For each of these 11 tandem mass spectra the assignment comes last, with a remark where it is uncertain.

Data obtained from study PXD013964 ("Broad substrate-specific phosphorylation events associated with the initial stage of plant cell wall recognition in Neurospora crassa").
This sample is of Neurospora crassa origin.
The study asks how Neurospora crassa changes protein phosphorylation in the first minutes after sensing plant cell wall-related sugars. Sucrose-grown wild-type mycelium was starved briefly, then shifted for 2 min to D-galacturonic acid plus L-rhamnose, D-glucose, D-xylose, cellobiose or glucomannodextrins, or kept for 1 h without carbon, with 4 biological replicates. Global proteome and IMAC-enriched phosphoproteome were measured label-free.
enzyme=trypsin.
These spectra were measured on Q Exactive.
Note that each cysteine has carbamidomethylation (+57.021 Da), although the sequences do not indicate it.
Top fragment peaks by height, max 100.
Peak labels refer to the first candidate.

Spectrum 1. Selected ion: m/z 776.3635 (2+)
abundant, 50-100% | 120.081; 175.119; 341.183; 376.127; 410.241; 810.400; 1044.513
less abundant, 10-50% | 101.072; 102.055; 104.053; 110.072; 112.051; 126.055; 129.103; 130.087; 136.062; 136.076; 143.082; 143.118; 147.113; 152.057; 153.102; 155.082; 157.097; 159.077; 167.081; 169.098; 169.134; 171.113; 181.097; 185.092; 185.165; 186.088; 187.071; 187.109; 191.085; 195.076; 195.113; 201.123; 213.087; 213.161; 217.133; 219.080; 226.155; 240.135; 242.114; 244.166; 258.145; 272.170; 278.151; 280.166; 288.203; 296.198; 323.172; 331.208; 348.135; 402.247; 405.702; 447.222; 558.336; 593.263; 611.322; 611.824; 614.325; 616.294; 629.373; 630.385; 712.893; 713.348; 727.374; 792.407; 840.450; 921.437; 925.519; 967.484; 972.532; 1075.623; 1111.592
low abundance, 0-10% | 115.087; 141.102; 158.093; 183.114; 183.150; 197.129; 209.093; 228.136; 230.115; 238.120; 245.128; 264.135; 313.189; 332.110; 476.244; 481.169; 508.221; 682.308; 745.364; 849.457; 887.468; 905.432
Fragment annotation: E immonium = 102.06; F immonium = 120.08; y1-H2O = 129.10; y1-NH3 = 130.09; a2 = 143.12; y1 = 147.11; b2-H2O = 153.10; b2 = 171.11; y2-H2O = 226.16; y2 = 244.17; y3-H3PO4 = 313.19; y4-H3PO4 = 410.24; y4 = 508.22; b6 = 614.33; y12-H2O^2+ = 682.31; p-H3PO4^2+ = 727.37; b10 = 1044.51
Candidate: AVEASRPAFDPS(+79.97)PK (85%)
PTMs: phosphorylation on S12
Backbone bonds with an ion: 5 of 13
Stretches of unproven order: A1-V2, E3-R6, P7-D10, P11-S12

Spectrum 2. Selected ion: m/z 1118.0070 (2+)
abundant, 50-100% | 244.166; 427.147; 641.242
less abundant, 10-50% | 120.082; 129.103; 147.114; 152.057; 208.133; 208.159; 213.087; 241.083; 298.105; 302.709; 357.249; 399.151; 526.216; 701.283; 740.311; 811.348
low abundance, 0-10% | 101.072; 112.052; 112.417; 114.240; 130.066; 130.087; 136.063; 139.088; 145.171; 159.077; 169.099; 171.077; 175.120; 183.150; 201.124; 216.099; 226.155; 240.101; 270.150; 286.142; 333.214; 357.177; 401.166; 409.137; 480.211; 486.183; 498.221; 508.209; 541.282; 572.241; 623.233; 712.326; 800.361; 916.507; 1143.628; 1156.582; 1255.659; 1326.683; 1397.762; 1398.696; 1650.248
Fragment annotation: no ion series assigned
Candidate: none found

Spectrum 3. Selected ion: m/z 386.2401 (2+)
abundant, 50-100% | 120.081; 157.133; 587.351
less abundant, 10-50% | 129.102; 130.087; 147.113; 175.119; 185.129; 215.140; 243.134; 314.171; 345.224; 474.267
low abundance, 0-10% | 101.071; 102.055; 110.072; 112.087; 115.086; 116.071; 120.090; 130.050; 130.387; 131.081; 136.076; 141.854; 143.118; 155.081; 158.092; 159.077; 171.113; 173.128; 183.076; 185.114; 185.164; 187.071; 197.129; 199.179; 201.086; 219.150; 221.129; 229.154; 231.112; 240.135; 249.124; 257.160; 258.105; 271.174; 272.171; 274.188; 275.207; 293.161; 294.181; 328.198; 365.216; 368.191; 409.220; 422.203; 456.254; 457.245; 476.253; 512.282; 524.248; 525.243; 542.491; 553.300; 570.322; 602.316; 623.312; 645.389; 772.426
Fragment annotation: E immonium = 102.06; R-NH3 immonium = 112.09; int AV-CO = 143.12; a2 = 157.13; y1-NH3 = 158.09; int AV = 171.11; y1 = 175.12; int EA-H2O = 183.08; b2 = 185.13; int EA = 201.09; int LE-CO = 215.14; int LE = 243.13; y2-NH3 = 257.16; y2 = 274.19; y5^2+ = 294.18; int LEA = 314.17; y3-NH3 = 328.20; y3 = 345.22; y4-H2O = 456.25; y4-NH3 = 457.25; y4 = 474.27; y5-NH3 = 570.32; y5 = 587.35
Candidate: AILEAVR (85%)
PTMs: none
Backbone bonds with an ion: 5 of 6
Stretches of unproven order: A1-I2

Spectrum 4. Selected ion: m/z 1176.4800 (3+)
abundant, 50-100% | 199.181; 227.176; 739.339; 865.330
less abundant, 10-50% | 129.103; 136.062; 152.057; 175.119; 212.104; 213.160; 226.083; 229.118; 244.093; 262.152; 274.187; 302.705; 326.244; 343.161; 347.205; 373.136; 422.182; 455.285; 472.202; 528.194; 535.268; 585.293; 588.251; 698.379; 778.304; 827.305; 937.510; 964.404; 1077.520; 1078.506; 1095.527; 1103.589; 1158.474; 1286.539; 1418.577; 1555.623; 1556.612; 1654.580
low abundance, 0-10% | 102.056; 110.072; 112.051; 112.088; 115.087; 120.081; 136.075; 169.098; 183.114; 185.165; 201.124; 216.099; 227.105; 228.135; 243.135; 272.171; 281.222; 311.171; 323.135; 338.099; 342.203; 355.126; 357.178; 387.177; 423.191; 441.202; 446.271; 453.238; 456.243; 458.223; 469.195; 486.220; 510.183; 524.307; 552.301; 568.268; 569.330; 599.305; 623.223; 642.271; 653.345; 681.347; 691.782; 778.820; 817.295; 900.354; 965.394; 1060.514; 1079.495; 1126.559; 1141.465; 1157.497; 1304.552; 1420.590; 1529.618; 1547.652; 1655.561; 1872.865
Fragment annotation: no ion series assigned
Candidate: no peptide assigned

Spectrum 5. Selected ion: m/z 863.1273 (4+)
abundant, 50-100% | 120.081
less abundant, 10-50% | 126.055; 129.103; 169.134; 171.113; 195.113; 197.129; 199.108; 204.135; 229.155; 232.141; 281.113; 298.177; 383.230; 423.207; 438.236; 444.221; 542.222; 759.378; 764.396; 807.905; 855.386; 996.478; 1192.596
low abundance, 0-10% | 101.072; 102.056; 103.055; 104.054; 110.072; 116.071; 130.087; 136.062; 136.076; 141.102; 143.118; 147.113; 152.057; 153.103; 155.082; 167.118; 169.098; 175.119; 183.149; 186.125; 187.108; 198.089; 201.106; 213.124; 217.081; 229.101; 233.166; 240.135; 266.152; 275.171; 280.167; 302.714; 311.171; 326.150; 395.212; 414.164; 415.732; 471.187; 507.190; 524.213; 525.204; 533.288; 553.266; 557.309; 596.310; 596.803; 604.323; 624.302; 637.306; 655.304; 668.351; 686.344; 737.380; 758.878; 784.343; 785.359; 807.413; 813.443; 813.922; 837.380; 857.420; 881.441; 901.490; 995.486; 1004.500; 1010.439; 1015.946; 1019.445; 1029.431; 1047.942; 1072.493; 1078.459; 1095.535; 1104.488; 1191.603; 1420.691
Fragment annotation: no ion series assigned
Candidate: unassigned

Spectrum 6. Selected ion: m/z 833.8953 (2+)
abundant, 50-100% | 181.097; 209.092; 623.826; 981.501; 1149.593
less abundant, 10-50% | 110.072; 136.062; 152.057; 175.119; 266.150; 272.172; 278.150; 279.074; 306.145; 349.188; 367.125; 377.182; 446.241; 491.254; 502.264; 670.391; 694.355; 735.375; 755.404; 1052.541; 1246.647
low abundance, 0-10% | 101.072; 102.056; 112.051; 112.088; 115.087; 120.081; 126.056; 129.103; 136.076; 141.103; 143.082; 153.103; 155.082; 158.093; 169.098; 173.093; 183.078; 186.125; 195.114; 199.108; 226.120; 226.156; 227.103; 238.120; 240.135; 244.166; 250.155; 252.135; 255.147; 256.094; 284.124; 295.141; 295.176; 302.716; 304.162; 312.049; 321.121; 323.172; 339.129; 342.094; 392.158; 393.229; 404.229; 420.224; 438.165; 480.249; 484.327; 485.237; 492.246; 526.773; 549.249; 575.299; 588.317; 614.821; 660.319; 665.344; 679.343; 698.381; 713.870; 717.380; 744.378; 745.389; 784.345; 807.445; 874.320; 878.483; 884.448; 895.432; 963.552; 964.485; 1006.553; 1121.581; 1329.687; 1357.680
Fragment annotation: no ion series assigned
Candidate: unknown

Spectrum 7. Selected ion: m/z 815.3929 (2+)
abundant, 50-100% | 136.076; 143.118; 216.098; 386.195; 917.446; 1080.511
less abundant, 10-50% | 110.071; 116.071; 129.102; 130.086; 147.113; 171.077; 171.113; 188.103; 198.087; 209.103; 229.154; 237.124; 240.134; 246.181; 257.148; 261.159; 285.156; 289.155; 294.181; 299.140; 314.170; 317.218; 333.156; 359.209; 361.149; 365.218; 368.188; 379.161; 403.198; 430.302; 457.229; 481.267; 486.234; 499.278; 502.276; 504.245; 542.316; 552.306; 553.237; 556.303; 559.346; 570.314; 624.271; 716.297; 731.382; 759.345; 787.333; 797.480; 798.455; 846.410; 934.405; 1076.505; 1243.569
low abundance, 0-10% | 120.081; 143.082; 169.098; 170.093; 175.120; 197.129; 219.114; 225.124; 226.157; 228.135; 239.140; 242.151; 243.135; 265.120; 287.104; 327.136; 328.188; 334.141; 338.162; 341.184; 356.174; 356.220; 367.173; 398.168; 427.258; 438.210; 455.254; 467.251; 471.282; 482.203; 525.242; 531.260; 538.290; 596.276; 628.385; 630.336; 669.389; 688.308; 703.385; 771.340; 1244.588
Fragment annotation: H immonium = 110.07; F immonium = 120.08; y1-H2O = 129.10; y1-NH3 = 130.09; Y immonium = 136.08; a2 = 143.12; y1 = 147.11; b2 = 171.11; b3 = 285.16; y2 = 294.18; int HAF = 356.17; int NTY-H2O = 361.15; y3 = 365.22; int TQH = 367.17; int NTY = 379.16; int YYA = 398.17; int TQHA = 438.21; y4 = 502.28; b5-H2O = 531.26; b11-NH3^2+ = 624.27; y5 = 630.34; y6 = 731.38; y7 = 846.41; y8 = 917.45; y9 = 1080.51; y10 = 1243.57
Candidate: GINTYYADTQHAFK isolated at M+1 (90%)
PTMs: none
Backbone bonds with an ion: 12 of 13
Stretches of unproven order: G1-I2

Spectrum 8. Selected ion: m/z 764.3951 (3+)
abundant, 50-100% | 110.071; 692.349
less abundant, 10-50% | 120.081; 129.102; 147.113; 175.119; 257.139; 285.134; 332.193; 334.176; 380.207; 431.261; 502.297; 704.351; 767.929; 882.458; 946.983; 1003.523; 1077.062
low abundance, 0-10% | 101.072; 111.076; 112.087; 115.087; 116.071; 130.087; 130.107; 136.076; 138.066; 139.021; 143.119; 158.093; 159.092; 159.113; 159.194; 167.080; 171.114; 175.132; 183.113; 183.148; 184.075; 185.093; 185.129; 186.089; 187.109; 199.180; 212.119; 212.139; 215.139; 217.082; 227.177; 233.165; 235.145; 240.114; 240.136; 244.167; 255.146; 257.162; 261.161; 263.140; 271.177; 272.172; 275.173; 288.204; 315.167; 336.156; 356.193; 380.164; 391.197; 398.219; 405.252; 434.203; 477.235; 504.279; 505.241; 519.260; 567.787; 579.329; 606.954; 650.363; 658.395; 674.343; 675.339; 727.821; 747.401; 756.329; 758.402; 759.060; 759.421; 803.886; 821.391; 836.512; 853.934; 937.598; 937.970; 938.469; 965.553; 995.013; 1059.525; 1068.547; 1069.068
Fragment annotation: no ion series assigned
Candidate: unidentified

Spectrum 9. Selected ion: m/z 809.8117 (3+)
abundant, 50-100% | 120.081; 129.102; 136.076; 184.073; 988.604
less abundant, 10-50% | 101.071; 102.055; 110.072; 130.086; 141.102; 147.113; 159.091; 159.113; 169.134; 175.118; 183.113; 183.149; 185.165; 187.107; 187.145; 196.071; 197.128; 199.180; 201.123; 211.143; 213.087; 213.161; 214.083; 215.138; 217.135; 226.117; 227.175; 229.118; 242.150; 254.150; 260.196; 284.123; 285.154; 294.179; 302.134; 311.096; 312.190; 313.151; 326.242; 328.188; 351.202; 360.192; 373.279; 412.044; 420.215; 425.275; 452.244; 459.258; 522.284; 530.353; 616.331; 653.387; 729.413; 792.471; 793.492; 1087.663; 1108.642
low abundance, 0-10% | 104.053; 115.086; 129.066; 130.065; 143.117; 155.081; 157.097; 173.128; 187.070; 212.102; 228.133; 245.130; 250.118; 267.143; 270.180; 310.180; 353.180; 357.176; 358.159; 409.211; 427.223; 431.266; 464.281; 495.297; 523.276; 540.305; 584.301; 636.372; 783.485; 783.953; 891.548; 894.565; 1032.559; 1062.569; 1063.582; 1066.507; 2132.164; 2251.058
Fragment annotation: no ion series assigned
Candidate: none found

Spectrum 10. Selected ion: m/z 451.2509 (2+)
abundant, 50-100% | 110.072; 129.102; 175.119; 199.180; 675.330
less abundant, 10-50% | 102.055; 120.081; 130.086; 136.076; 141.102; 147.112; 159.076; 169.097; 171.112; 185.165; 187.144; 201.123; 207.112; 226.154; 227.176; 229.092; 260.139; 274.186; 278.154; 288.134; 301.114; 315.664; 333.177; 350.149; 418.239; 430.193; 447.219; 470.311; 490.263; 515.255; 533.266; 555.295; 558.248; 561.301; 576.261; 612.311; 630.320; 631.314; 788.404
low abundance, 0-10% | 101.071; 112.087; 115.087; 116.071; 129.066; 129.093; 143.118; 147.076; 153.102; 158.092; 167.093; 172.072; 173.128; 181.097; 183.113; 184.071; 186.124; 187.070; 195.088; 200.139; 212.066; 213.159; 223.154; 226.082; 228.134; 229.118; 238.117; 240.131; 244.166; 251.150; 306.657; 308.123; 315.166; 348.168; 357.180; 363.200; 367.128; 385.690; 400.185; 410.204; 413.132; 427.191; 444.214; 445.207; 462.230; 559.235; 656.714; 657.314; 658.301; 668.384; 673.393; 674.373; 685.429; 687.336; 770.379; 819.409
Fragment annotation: E immonium = 102.06; y1-H2O = 129.10; y1-NH3 = 130.09; y1 = 147.11; a2 = 199.18; b2 = 227.18; int ENG = 301.11; y3-H2O = 315.17; y3 = 333.18; int VENG = 400.19; y4-NH3 = 430.19; y4 = 447.22; y5-H2O = 558.25; y5-NH3 = 559.24; y5 = 576.26; y6-H2O = 657.31; y6-NH3 = 658.30; y6 = 675.33; y7 = 788.40
Candidate: LLVENGEK (98%)
PTMs: none
Backbone bonds with an ion: 6 of 7
Stretches of unproven order: G6-E7

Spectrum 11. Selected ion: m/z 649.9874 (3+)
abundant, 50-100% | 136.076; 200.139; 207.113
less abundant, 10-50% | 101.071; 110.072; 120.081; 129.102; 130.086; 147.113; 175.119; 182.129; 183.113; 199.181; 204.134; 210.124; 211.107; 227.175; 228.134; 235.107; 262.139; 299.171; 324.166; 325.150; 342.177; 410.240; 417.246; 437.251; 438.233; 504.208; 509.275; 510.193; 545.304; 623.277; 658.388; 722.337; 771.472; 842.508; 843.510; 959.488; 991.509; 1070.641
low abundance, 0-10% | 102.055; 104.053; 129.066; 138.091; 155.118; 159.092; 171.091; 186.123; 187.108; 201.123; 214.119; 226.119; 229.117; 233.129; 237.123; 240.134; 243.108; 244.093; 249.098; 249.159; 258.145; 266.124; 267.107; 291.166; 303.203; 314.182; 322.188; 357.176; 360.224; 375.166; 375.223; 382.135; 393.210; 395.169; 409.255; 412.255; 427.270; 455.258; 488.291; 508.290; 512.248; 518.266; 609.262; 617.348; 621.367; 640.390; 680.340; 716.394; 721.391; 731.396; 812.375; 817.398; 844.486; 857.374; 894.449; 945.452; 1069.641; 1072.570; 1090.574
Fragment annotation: no ion series assigned
Candidate: none found